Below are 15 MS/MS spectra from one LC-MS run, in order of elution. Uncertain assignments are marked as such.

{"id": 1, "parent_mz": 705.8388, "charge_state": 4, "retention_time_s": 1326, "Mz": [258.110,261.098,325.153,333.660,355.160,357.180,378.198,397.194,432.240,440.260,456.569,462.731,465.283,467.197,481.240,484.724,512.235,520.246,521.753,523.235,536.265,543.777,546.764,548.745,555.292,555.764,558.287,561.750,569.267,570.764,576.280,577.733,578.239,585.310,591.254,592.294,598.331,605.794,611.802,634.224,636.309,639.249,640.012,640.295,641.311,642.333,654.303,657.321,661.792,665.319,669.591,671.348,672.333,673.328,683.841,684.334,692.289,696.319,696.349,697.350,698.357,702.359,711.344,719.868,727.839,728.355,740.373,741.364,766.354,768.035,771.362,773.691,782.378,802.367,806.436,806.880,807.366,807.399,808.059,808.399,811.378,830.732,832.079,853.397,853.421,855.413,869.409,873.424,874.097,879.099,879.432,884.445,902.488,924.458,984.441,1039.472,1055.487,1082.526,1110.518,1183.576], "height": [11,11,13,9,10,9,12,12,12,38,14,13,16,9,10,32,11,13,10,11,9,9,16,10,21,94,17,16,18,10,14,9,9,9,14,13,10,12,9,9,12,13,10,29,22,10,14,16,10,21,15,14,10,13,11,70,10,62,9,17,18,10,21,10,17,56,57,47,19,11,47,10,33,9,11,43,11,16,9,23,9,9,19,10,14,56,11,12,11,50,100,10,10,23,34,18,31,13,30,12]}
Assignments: 258.11 b3, 333.66 y6-H2O(2+), 355.16 internal-PGEA, 440.26 y4, 484.72 b10(2+), 520.25 b11(2+), 546.76 b12-H2O(2+), 555.29 y5, 555.76 b12(2+), 683.84 y13(2+), 684.33 y6, 727.84 b16(2+), 782.38 b8, 811.38 b18-NH3(2+), 869.41 y8, 1039.47 b11, 1082.53 a12, 1110.52 b12
Hits:
1. GEAAAERPGEAAVASSPSKANGQEN[Deamidated]GHVK [85%]
Chemical formula: C115H186N38O45
Precursor error: -6.1 ppm
Share of listed intensity explained: 23%
Measured neutral mass: 2819.326 Da
Order not shown by the fragments: G1-A3, A4-P8, G9-E10, V13-S16, P17-N21, G22-Q23, G26-K29

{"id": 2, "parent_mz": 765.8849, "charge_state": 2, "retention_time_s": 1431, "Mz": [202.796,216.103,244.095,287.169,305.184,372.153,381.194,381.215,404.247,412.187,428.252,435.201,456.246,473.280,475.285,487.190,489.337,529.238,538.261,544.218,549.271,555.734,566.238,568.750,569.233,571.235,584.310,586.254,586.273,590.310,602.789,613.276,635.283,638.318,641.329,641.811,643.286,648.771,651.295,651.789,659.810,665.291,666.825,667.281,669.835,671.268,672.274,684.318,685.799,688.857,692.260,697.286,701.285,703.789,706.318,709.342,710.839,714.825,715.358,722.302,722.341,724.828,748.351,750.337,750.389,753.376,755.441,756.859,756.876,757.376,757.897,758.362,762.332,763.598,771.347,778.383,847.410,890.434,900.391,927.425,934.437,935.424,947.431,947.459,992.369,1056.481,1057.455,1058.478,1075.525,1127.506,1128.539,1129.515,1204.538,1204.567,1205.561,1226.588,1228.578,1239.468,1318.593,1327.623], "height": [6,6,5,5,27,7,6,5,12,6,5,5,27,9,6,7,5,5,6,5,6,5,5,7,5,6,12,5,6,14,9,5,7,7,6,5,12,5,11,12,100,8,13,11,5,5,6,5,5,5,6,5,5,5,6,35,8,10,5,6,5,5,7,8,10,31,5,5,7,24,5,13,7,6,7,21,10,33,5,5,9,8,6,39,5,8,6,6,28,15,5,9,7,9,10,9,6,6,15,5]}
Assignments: 244.10 internal-NE, 287.17 y3-H2O, 305.18 y3, 372.15 internal-NEQ, 404.25 y4, 428.25 a4, 456.25 b4, 475.29 y5, 538.26 y10(2+), 584.31 b5, 590.31 y6, 602.79 y11(2+), 641.33 b6, 651.30 y12-NH3(2+), 659.81 y12(2+), 684.32 b13-NH3(2+), 709.34 y13(2+), 750.39 a7, 753.38 y7, 756.88 precursor-H2O(2+), 757.38 precursor-NH3(2+), 778.38 b7, 890.43 y8, 947.46 y9, 1056.48 b9, 1058.48 y10-NH3, 1075.53 y10, 1127.51 b10, 1204.57 y11, 1205.56 y11 13C, 1226.59 b11, 1318.59 y12, 1327.62 b12
Hits:
1. LVNEQGHYDAVTGK [99%]
Chemical formula: C66H103N19O23
Precursor error: +5.1 ppm
Share of listed intensity explained: 56%
Measured neutral mass: 1529.755 Da
Order not shown by the fragments: G13-K14

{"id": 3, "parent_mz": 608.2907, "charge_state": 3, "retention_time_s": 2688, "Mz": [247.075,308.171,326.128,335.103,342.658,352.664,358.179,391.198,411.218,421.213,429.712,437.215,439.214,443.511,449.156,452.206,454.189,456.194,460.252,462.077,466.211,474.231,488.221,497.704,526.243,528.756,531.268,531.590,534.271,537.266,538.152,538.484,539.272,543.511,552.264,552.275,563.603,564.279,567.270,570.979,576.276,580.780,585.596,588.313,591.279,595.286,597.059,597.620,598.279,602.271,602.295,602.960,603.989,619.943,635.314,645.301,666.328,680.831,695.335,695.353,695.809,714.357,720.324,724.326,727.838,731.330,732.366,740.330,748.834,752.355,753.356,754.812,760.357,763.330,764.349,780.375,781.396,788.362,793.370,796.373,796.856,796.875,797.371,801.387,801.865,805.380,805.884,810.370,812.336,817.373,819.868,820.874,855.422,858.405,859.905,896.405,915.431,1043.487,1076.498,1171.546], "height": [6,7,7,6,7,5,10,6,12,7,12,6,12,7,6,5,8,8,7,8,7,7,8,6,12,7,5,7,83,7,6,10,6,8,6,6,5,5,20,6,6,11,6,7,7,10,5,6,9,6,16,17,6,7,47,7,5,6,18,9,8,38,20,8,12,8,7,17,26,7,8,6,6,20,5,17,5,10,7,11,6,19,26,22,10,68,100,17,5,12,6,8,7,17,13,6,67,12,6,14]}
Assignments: 308.17 internal-LGH, 326.13 internal-GHM, 358.18 y6-NH3(2+), 429.71 y8(2+), 437.22 y3, 439.21 internal-LGHM, 454.19 internal-GHMQ, 474.23 b9-H2O(2+), 534.27 y4, 602.30 precursor-H2O(3+), 635.31 y5, 645.30 b13(2+), 714.36 y6-H2O, 720.32 y13(2+), 732.37 y6, 740.33 y14-NH3(2+), 748.83 y14(2+), 780.38 b7, 796.37 y15-H2O(2+), 796.88 y15-NH3(2+), 797.37 y15-NH3(2+) 13C, 801.39 y7, 805.38 y15(2+), 805.88 y15(2+) 13C, 858.41 y8, 915.43 y9, 1043.49 y10, 1171.55 y11
Hits:
1. NVLGHMQQGGS[Dehydrated]PTPFDR [70%]
2. NVLGHMQQGGSPT[Dehydrated]PFDR [15%]
The fragments leave the site open.
Measured neutral mass: 1821.850 Da

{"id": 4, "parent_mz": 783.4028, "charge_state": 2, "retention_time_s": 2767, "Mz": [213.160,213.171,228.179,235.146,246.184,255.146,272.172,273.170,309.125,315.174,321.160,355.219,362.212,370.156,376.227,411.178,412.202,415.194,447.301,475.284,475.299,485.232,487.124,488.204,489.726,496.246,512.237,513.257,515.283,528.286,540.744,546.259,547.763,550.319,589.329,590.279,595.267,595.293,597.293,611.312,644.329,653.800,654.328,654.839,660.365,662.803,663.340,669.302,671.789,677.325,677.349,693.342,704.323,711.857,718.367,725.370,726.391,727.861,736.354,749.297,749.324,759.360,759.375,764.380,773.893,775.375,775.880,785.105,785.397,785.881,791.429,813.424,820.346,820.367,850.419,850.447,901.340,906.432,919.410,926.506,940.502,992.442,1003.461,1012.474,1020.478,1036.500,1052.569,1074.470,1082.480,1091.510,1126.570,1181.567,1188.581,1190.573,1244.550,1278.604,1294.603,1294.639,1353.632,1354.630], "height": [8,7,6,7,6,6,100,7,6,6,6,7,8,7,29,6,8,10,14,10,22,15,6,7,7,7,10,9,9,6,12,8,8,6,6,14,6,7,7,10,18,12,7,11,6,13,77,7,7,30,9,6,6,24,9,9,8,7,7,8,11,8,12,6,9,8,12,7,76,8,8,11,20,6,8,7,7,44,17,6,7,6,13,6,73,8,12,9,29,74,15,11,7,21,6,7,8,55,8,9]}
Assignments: 213.16 b2, 255.15 y2-NH3, 272.17 y2, 376.23 b3, 475.30 b4, 546.26 y9(2+), 644.33 y5, 660.37 b6, 677.33 y11(2+), 759.36 y6, 906.43 y7, 1003.46 y8-NH3, 1020.48 y8, 1074.47 y9-NH3, 1091.51 y9, 1190.57 y10, 1294.64 b11, 1353.63 y11, 1354.63 y11 13C
Hits:
1. LVYVANFDEKDPR [99%]
Chemical formula: C71H108N18O22
Precursor error: +1.6 ppm
Share of listed intensity explained: 39%
Measured neutral mass: 1564.791 Da
Order not shown by the fragments: L1-V2, E9-D11, P12-R13

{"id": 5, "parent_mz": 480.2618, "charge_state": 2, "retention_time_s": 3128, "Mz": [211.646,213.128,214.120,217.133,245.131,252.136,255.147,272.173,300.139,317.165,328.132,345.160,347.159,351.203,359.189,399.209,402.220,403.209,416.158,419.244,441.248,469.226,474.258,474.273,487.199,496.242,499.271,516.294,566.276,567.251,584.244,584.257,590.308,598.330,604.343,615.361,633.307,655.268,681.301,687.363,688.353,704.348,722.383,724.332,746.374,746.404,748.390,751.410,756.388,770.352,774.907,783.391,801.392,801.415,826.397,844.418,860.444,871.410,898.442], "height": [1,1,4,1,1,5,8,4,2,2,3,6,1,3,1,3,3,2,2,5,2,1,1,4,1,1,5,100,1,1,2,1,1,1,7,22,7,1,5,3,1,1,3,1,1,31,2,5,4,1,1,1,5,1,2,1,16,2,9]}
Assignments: 214.12 b2, 217.13 internal-PF-CO, 245.13 internal-PF, 255.15 y2-NH3, 272.17 y2, 317.17 a3, 328.13 b3-NH3, 345.16 b3, 402.22 y3-NH3, 419.24 y3, 441.25 internal-VPFP, 499.27 y4-NH3, 516.29 y4, 598.33 y5-NH3, 615.36 y5, 688.35 b6, 746.40 y6, 860.44 y7
Hits:
1. VNMVPFPR [99%]
Chemical formula: C44H70N12O10S
Precursor error: +3.3 ppm
Share of listed intensity explained: 68%
Measured neutral mass: 958.509 Da
Order not shown by the fragments: P7-R8

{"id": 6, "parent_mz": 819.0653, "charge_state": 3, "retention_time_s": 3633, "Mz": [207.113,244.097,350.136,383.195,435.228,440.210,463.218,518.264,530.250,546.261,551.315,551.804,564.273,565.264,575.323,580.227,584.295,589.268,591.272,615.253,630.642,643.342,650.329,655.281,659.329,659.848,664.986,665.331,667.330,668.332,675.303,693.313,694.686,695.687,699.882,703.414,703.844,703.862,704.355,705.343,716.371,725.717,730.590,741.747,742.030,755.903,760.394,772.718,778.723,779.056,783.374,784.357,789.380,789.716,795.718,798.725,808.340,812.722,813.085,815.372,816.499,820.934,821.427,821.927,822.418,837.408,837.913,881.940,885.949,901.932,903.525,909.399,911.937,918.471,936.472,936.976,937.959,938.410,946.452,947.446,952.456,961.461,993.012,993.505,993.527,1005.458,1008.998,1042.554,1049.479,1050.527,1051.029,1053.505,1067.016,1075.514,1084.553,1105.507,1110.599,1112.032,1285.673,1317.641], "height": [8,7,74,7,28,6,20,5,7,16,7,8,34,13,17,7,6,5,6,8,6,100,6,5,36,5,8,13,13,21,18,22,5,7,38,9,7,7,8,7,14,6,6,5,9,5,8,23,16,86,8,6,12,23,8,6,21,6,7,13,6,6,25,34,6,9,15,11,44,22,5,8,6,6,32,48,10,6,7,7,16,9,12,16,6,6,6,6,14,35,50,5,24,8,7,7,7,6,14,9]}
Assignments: 207.11 a2, 350.14 b3, 435.23 a4, 463.22 b4, 546.26 b5-H2O, 564.27 b5, 575.32 y5, 675.30 b6-H2O, 693.31 b6, 703.41 y6, 703.84 y12(2+), 760.39 y13(2+), 808.34 b7, 816.50 y7, 881.94 y15(2+), 903.53 y8, 937.96 y16-NH3(2+), 946.45 y16(2+), 1049.48 b9, 1053.51 y18(2+), 1105.51 b19(2+)
Hits:
1. YADLTEDQLP[Oxidation]SC[Propionamide]ESLKDTIAR [70%]
Measured neutral mass: 2454.174 Da

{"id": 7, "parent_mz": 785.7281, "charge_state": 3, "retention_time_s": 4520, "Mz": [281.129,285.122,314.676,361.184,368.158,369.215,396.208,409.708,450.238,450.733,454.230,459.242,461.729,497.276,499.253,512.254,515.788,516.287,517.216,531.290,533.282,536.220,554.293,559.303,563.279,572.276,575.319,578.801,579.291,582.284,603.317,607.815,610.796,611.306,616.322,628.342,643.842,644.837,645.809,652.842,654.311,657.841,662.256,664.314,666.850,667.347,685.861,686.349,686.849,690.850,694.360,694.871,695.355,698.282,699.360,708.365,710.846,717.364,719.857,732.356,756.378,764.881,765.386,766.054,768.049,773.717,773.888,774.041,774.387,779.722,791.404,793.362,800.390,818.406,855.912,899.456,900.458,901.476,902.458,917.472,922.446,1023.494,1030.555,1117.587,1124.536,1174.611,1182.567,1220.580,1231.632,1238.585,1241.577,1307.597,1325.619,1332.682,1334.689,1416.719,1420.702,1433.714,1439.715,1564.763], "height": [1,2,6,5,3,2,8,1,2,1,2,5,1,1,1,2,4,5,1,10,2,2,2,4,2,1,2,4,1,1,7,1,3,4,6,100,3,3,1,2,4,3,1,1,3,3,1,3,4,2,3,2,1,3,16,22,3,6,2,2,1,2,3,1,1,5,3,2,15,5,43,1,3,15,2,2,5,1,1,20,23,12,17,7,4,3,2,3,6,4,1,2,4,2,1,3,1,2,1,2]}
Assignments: none made
Hits: not identified
Measured neutral mass: 2354.162 Da

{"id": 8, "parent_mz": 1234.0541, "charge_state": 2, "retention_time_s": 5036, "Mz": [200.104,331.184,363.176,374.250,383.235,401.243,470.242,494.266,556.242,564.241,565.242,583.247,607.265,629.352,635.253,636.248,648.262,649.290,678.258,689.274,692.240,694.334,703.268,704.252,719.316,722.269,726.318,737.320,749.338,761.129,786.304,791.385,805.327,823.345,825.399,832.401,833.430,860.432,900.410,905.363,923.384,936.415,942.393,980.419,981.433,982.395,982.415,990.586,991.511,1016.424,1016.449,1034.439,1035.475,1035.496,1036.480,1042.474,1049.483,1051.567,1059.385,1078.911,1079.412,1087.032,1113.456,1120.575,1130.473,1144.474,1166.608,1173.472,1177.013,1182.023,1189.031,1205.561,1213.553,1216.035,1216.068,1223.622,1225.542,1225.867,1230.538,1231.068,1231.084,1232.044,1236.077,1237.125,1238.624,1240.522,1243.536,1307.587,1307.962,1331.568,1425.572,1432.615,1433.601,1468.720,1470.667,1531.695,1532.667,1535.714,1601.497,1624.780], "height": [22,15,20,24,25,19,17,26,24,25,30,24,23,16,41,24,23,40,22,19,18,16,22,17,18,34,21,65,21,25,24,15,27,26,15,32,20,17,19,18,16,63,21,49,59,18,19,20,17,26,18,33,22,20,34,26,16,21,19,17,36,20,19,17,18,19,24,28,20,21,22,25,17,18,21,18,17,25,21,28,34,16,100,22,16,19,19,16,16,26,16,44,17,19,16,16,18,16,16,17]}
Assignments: 383.24 b4-H2O, 401.24 b4, 565.24 y4, 635.25 internal-PC[Trioxidation]C[Propionamide]IV, 649.29 b6, 719.32 y6-H2O, 737.32 y6, 805.33 b7-H2O, 823.35 b7, 936.42 b8, 980.42 y8, 1035.48 b9, 1205.56 b11-H2O, 1225.54 precursor-NH3(2+), 1331.57 y11, 1432.62 y12, 1531.70 y13
Hits:
1. LVTSPC[Trioxidation]C[Propionamide]IVTSTYGWTANM[Oxidation]ER [40%]
Measured neutral mass: 2466.094 Da

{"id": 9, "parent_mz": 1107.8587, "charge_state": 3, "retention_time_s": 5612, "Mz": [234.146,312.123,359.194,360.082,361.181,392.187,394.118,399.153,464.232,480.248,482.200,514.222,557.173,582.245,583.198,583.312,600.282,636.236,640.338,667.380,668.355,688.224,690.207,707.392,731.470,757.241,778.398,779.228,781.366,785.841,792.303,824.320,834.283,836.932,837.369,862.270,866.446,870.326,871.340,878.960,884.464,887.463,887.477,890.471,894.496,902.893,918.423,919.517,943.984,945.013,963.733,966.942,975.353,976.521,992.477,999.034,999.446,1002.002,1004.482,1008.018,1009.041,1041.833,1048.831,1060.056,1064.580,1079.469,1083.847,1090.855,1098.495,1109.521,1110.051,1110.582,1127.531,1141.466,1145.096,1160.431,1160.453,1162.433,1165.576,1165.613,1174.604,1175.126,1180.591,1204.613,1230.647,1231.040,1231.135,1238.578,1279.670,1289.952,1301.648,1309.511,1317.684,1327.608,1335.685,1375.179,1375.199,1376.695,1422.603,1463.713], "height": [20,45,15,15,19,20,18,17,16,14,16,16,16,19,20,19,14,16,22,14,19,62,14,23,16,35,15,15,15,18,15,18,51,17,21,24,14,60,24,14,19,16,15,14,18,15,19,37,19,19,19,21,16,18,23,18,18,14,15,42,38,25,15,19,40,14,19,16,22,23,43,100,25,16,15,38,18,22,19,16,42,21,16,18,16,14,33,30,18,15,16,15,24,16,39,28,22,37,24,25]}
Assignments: 234.15 y2, 312.12 b3, 399.15 b4, 668.36 y15(2+), 688.22 b6, 731.47 y7, 836.93 y18(2+), 862.27 b7, 878.96 y19-NH3(2+), 887.46 y19(2+), 919.52 y9, 975.35 b8, 999.03 y21-H2O(2+), 1008.02 y21(2+), 1079.47 b20(2+), 1160.43 b10, 1165.58 y24-NH3(2+), 1204.61 y13-NH3, 1230.65 y25(2+), 1317.68 y26(2+), 1335.69 y15, 1375.18 y27(2+), 1422.60 b28-H2O(2+)
Hits:
1. [Glu->pyro-Glu]-EAESC[Propionamide]DC[Propionamide]LQGFQLTHSLGGGTGSGMGTLLISK [20%]
2. [Glu->pyro-Glu]-EAESC[Propionamide]DC[Propionamide]LQGFQLTHSLGGGTGSGMGTLLLSK [20%]
These differ only by I and L, which have the same mass.
Measured neutral mass: 3320.554 Da

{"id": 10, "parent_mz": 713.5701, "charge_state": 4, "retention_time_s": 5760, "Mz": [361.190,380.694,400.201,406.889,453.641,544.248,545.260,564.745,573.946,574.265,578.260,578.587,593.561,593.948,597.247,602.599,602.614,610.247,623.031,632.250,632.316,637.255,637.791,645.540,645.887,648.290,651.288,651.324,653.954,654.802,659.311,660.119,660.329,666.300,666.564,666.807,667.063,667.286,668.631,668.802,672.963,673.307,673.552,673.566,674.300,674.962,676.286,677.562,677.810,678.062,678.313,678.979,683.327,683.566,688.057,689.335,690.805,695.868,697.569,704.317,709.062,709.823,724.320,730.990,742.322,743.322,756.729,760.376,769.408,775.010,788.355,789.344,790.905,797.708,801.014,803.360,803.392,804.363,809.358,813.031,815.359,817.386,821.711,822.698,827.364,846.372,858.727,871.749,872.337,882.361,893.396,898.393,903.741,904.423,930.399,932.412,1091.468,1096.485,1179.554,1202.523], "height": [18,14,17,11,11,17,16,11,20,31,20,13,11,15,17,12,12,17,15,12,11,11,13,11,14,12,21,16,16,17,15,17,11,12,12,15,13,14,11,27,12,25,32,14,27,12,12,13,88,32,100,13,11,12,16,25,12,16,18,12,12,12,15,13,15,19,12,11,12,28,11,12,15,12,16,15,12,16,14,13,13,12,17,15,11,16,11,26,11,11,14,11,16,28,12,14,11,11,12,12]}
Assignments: 380.69 y7(2+), 545.26 y11(2+), 574.27 b6, 632.32 y5, 659.31 y13-H2O(2+), 676.29 b12-H2O(2+), 677.56 y24(4+), 689.34 y6, 709.06 precursor-H2O(4+), 760.38 y7, 817.39 y8, 821.71 y22(3+), 904.42 y9
Hits:
1. SGPFGQIFRPDNFVFGQSGAGNNWAK plus an iron(III) ion in place of three protons (+52.911 Da), site not determined [40%]
Measured neutral mass: 2850.251 Da

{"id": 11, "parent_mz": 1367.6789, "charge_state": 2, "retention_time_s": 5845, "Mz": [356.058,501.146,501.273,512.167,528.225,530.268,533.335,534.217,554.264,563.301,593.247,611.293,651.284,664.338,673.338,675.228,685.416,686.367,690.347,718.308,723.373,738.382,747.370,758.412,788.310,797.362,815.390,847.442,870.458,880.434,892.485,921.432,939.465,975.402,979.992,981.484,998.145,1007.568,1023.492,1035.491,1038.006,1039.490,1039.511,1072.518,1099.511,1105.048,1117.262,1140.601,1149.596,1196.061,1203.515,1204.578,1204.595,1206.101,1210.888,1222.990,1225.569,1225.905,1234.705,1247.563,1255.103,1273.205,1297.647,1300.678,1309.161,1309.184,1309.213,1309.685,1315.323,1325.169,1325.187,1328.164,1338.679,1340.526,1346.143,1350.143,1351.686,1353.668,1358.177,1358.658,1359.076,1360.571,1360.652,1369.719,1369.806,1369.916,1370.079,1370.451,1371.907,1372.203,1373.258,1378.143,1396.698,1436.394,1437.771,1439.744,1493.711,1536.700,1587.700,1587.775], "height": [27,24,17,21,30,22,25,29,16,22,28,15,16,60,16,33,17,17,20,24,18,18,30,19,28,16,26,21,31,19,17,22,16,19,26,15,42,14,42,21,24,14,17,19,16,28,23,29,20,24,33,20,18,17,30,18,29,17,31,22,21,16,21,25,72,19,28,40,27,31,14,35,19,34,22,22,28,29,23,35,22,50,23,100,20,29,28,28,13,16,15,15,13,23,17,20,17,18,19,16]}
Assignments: 563.30 y4, 664.34 y5, 690.35 y13-NH3(2+), 1023.49 y19(2+), 1105.05 y20(2+), 1225.57 b11, 1297.65 y12, 1338.68 b12, 1358.66 precursor-H2O(2+), 1396.70 y13, 1437.77 b13
Hits:
1. LP[Oxidation]TPTYGDLNHLVSATMSGVTTC[Propionamide]LR [15%]
2. LPTP[Oxidation]TYGDLNHLVSATMSGVTTC[Propionamide]LR [15%]
The fragments leave the site open.
Measured neutral mass: 2733.343 Da

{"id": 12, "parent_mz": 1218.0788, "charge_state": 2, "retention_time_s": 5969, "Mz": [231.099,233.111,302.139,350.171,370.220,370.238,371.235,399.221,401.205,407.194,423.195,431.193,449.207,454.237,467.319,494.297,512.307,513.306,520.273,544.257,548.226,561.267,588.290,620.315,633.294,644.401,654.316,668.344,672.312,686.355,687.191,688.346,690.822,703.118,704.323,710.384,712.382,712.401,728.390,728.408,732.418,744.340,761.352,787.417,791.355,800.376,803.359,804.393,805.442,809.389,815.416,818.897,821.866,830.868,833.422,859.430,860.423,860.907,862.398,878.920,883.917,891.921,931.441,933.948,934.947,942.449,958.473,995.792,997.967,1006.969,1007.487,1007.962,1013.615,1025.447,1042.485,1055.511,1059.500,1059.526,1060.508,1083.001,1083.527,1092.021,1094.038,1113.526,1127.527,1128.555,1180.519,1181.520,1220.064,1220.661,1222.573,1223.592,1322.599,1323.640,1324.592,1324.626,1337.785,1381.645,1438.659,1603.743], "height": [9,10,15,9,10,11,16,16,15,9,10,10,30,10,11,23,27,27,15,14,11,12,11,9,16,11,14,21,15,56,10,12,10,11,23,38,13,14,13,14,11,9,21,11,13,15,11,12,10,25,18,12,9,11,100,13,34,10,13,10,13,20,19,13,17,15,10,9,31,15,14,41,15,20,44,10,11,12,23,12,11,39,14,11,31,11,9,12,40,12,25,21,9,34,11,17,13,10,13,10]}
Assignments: 399.22 b4, 401.21 internal-TEAV, 407.19 internal-SAFT, 494.30 b5-H2O, 512.31 b5, 668.34 b6-H2O, 686.36 b6, 800.38 y7, 815.42 b7-H2O, 833.42 b7, 1055.51 y10, 1059.53 b9, 1222.57 b10, 1323.64 b11
Hits:
1. SPLTIC[Propionamide]FPEYTGPSAFTEAVAY [90%]
Chemical formula: C113H163N23O35S
Precursor error: +1.1 ppm
Share of listed intensity explained: 22%
Measured neutral mass: 2434.143 Da
Order not shown by the fragments: S1-T4, P8-E9, P13-A15, F16-Y22

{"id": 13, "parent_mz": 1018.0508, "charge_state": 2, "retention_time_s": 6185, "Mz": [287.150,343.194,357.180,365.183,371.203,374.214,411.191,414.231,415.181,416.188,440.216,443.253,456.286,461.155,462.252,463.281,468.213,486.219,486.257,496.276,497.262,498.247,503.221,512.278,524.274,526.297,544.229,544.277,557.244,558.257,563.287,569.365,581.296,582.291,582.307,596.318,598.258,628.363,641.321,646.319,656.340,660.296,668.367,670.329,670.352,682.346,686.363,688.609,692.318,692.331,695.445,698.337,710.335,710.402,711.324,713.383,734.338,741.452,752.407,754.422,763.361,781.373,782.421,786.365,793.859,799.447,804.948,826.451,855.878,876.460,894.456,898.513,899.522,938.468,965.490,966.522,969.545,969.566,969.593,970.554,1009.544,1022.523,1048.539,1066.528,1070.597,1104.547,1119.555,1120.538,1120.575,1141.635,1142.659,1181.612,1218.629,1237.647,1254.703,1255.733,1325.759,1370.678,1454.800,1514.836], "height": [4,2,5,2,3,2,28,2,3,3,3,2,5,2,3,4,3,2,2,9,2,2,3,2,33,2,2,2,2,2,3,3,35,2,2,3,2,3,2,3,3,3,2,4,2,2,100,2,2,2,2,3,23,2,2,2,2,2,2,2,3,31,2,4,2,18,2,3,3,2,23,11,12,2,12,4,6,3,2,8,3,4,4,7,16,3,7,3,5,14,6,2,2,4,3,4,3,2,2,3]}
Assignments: 411.19 b4, 415.18 internal-DLGE, 496.28 a5, 524.27 b5, 563.29 b6-H2O, 581.30 b6, 686.36 y5, 692.33 b7-H2O, 710.34 b7, 763.36 b8-H2O, 781.37 b8, 782.42 y6-NH3, 799.45 y6, 894.46 b9, 898.51 y7, 899.52 y7 13C, 965.49 b10, 969.55 y8, 1009.54 precursor-NH3(2+), 1048.54 b11-H2O, 1070.60 y9, 1119.56 b12-H2O, 1141.64 y10, 1218.63 b13-H2O, 1325.76 y12, 1454.80 y13
Hits:
1. [Glu->pyro-Glu]-EIADLGEALATAVIPQWQK [75%]
Measured neutral mass: 2034.087 Da

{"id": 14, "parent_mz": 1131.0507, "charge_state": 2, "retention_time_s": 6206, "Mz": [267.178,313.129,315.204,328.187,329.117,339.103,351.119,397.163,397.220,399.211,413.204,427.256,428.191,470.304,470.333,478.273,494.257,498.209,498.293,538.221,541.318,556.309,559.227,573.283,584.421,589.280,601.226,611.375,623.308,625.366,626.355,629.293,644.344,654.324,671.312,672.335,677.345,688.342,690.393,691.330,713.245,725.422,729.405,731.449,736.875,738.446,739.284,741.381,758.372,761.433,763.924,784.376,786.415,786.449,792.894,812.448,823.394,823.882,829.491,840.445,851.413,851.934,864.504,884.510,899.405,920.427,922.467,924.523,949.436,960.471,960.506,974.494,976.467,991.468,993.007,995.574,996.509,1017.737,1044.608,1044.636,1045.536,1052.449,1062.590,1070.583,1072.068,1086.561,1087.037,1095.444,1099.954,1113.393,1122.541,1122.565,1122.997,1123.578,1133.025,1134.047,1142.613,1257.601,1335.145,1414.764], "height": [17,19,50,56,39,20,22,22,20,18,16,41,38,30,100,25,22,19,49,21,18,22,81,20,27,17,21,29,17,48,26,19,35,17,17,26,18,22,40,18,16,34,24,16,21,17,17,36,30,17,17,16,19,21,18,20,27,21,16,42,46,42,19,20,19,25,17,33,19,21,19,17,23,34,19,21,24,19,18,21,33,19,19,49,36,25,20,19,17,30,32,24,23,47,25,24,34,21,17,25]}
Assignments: 328.19 b3, 329.12 y2, 427.26 b4, 428.19 y3, 498.29 b5, 559.23 y4, 611.38 b6, 725.42 b7, 812.45 a8, 840.45 b8, 1122.54 precursor-NH3(2+)
Hits:
1. VDIVAINDPFIDLNYMVYM[Oxidation] [95%]
Chemical formula: C104H157N21O31S2
Precursor error: +3.2 ppm
Share of listed intensity explained: 17%
Measured neutral mass: 2260.087 Da
Order not shown by the fragments: V1-I3, P9-Y15, Y18-M19

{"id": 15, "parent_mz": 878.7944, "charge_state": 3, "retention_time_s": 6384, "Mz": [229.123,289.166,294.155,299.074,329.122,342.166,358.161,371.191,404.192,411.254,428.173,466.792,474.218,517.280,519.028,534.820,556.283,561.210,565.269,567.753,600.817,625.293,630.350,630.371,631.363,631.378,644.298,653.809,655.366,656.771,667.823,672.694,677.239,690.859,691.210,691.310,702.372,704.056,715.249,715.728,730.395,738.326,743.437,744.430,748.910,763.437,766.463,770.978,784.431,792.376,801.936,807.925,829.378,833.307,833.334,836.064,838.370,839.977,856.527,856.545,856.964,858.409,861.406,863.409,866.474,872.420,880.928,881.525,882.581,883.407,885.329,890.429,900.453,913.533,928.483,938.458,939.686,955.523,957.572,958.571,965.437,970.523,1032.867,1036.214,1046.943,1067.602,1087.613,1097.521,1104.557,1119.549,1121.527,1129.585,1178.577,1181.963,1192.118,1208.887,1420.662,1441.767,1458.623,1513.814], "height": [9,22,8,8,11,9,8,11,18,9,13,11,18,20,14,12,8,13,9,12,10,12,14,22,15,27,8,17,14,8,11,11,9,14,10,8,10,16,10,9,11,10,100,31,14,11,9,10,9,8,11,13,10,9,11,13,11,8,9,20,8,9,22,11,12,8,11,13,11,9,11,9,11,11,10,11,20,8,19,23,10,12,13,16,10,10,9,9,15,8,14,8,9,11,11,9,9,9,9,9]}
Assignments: 289.17 y2, 371.19 internal-IEQ, 404.19 y3, 517.28 y4, 630.35 y5, 655.37 y11-H2O(2+), 743.44 y6, 748.91 y12-NH3(2+), 856.53 y7, 861.41 b8-H2O, 957.57 y8, 1067.60 y9-H2O, 1121.53 b10, 1513.81 y12
Hits:
1. YESLASDLLEWIEQTIIILN[Deamidated]NR [80%]
2. YESLASDLLEWIEQTIIILNN[Deamidated]R [10%]
The fragments leave the site open.
Measured neutral mass: 2633.361 Da

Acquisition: The sample was prepared from Homo sapiens. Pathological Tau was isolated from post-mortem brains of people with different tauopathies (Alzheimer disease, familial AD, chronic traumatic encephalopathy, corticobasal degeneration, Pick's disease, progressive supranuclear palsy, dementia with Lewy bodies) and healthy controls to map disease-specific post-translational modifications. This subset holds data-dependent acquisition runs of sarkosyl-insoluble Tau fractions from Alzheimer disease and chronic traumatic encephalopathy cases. Recorded for this sample: material: cerebral cortex; clinical group: Alzheimer disease; extract: sarkosyl-insoluble fraction. Digestion of the proteins employed trypsin. Mass spectrometer: timsTOF Pro.